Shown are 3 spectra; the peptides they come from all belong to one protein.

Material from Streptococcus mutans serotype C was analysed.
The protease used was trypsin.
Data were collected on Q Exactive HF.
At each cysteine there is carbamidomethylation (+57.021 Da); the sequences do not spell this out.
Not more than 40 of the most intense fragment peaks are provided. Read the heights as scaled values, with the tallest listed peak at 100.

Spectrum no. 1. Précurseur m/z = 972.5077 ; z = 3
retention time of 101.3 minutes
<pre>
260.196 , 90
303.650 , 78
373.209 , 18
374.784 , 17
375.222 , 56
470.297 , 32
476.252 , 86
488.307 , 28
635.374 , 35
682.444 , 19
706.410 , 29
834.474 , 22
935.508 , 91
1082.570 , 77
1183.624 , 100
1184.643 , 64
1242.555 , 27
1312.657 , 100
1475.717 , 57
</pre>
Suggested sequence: ILKDIVKDNDASQYETFTQAFIDLK
How sure: confident
Peak assignments:
<pre>
260.196 , 90 [y2]
303.650 , 78 [?]
373.209 , 18 [?]
374.784 , 17 [?]
375.222 , 56 [y3]
470.297 , 32 [b4]
476.252 , 86 [?]
488.307 , 28 [y4]
635.374 , 35 [y5]
682.444 , 19 [b6]
706.410 , 29 [y6]
834.474 , 22 [y7]
935.508 , 91 [y8]
1082.570 , 77 [y9]
1183.624 , 100 [y10]
1184.643 , 64 [?]
1242.555 , 27 [?]
1312.657 , 100 [y11]
1475.717 , 57 [y12]
</pre>

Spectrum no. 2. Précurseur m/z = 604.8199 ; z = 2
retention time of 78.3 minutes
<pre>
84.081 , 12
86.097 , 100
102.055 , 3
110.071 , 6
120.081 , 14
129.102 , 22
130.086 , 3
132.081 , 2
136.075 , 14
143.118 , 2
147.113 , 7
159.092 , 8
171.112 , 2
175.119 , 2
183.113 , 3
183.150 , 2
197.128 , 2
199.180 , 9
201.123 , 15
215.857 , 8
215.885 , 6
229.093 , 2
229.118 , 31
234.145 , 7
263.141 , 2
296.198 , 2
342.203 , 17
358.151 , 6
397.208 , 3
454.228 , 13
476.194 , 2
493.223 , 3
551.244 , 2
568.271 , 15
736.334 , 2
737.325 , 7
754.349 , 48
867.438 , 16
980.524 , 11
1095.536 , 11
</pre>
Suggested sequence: IDLIWNGYSK
How sure: confident
Peak assignments:
<pre>
84.081 , 12 [K-NH3 immonium]
86.097 , 100 [L/I immonium]
102.055 , 3 [?]
110.071 , 6 [?]
120.081 , 14 [?]
129.102 , 22 [y1-H2O]
130.086 , 3 [y1-NH3]
132.081 , 2 [?]
136.075 , 14 [Y immonium]
143.118 , 2 [?]
147.113 , 7 [y1]
159.092 , 8 [W immonium]
171.112 , 2 [?]
175.119 , 2 [?]
183.113 , 3 [?]
183.150 , 2 [?]
197.128 , 2 [?]
199.180 , 9 [?]
201.123 , 15 [a2]
215.857 , 8 [?]
215.885 , 6 [?]
229.093 , 2 [?]
229.118 , 31 [b2]
234.145 , 7 [y2]
263.141 , 2 [?]
296.198 , 2 [?]
342.203 , 17 [b3]
358.151 , 6 [int(WNG)]
397.208 , 3 [y3]
454.228 , 13 [y4]
476.194 , 2 [?]
493.223 , 3 [?]
551.244 , 2 [y5-NH3]
568.271 , 15 [y5]
736.334 , 2 [y6-H2O]
737.325 , 7 [y6-NH3]
754.349 , 48 [y6]
867.438 , 16 [y7]
980.524 , 11 [y8]
1095.536 , 11 [y9]
</pre>

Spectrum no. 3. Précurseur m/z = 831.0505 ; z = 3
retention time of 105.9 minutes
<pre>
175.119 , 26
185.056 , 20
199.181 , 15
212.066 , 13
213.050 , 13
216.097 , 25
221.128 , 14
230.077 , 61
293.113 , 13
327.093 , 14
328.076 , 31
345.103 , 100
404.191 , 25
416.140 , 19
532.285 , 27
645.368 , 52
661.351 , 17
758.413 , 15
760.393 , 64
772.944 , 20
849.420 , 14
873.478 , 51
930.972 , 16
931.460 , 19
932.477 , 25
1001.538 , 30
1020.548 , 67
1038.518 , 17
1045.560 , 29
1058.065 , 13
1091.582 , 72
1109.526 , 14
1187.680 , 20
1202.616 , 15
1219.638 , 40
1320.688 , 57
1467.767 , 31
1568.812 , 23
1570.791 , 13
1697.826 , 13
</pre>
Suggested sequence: DNDASQYETFTQAFIDLKNDR
How sure: confident
Peak assignments:
<pre>
175.119 , 26 [y1]
185.056 , 20 [?]
199.181 , 15 [?]
212.066 , 13 [b2-H2O]
213.050 , 13 [b2-NH3]
216.097 , 25 [int(SQ)]
221.128 , 14 [?]
230.077 , 61 [b2]
293.113 , 13 [int(YE)]
327.093 , 14 [b3-H2O]
328.076 , 31 [b3-NH3]
345.103 , 100 [b3]
404.191 , 25 [y3]
416.140 , 19 [b4]
532.285 , 27 [y4]
645.368 , 52 [y5]
661.351 , 17 [?]
758.413 , 15 [?]
760.393 , 64 [y6]
772.944 , 20 [?]
849.420 , 14 [y14²⁺]
873.478 , 51 [y7]
930.972 , 16 [y15²⁺]
931.460 , 19 [?]
932.477 , 25 [?]
1001.538 , 30 [?]
1020.548 , 67 [y8]
1038.518 , 17 [y17²⁺]
1045.560 , 29 [?]
1058.065 , 13 [?]
1091.582 , 72 [y9]
1109.526 , 14 [?]
1187.680 , 20 [?]
1202.616 , 15 [y10-NH3]
1219.638 , 40 [y10]
1320.688 , 57 [y11]
1467.767 , 31 [y12]
1568.812 , 23 [y13]
1570.791 , 13 [?]
1697.826 , 13 [y14]
</pre>

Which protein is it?
Amino acid ABC transporter substrate-binding protein (IGS65_002410, A0AAX1K3R8).

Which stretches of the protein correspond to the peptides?
IDLIWNGYSK (100-109), ILKDIVKDNDASQYETFTQAFIDLK (167-191), DNDASQYETFTQAFIDLKNDR (174-194).

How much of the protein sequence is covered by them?
14% (38 of 277 residues).